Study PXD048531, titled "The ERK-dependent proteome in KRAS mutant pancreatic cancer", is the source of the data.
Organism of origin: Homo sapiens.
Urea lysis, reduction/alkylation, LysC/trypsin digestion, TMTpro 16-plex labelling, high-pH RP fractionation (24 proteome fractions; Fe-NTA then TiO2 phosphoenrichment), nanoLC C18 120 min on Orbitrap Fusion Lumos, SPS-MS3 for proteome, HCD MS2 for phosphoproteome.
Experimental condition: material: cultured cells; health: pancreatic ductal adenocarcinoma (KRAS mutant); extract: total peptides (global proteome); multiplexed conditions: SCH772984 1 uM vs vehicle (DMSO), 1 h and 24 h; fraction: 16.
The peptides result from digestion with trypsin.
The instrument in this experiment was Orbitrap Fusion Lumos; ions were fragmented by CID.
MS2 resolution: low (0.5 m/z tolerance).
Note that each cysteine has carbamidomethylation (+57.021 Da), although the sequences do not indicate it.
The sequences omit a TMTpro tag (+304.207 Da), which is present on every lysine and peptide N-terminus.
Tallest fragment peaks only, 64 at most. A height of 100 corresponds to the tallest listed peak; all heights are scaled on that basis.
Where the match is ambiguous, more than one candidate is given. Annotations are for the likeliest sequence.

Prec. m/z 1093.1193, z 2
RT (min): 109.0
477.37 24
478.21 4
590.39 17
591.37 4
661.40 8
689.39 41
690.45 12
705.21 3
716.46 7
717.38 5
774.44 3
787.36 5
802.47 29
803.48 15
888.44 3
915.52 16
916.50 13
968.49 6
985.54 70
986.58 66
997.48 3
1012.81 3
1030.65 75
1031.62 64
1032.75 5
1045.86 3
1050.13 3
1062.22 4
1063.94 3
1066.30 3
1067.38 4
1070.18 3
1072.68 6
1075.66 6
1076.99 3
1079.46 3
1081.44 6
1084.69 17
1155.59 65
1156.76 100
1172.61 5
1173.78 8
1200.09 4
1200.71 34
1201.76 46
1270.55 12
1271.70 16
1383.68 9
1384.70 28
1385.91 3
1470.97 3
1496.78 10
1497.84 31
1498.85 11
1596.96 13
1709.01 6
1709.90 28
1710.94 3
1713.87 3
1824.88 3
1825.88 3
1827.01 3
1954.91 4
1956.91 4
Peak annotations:
- y6, 716.46
- y7, 787.36
- y8, 888.44
- y9, 985.54
- y11, 1155.59
- y12, 1270.55
- y13, 1383.68
- y14, 1496.78
- y16, 1709.01
- b2, 477.37
- b3, 590.39
- b4, 689.39
- b5, 802.47
- b6, 915.52
- b7, 1030.65
- b9, 1200.71
- y9-NH3, 968.49
- a4, 661.40
- a5, 774.44
- a9, 1172.61
- b2 isotope, 478.21
- b3 isotope, 591.37
- b4 isotope, 690.45
- b5 isotope, 803.48
Ranked matches: {"GDLVILDGIPTAGWLQGR": 0.99}
PTMs: only the fixed ones; Elemental formula: C93[13C]7H162N24[15N]2O28; Calculated mass: 2184.2227 Da; Precursor error: +0.6 ppm; Share of listed intensity explained: 47%; Bond coverage: 10 of 17; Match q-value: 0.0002